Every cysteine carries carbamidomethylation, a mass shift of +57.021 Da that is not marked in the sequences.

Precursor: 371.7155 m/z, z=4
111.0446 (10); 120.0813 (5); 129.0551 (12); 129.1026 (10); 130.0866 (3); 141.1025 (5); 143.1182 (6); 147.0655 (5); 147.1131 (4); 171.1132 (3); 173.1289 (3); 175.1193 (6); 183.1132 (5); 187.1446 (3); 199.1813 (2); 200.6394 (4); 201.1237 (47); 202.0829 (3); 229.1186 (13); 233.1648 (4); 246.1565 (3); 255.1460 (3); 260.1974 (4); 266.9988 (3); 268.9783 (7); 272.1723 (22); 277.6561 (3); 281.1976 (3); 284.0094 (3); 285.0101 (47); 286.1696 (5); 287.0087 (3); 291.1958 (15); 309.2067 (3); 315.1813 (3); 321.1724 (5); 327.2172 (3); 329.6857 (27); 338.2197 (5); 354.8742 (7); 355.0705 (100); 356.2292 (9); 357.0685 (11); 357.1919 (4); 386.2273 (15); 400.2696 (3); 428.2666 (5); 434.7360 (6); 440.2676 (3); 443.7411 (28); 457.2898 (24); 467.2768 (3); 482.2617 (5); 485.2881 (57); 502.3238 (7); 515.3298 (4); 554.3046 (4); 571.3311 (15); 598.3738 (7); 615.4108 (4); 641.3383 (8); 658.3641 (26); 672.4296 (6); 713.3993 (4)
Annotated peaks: {"175.12": "y1 +R", "272.17": "y2 +P", "400.27": "y3 +K", "200.64": "y3^2", "457.29": "y4 +G", "571.33": "y5 +N", "286.17": "y5^2", "658.36": "y6 +S", "329.69": "y6^2", "386.23": "y7^2 +L", "443.74": "y8^2 +D", "315.18": "b2 +KW", "428.27": "b3 +I", "485.29": "b4 +G", "598.37": "b5 +L", "713.40": "b6 +D", "255.15": "y2-NH3", "554.30": "y5-NH3", "277.66": "y5-NH3^2", "641.34": "y6-NH3", "321.17": "y6-NH3^2", "434.74": "y8-H2O^2", "467.28": "b4-H2O", "143.12": "int. IG-CO", "171.11": "int. IG", "173.13": "int. LS-CO", "183.11": "int. LS-H2O", "201.12": "int. LS", "202.08": "int. SN", "229.12": "int. LD", "357.19": "int. WIG"}
Putative peptide: KWIGLDLSNGKPR - almost certain
Error: +1.5 ppm
Explained intensity: 53%
Backbone bonds with an ion: 11 of 12
Protein match: T-complex protein 1 subunit alpha (TCP1, P17987)
Stretches of unproven order: K1-W2

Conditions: This one is from Homo sapiens. The technique used to fragment the peptides was HCD.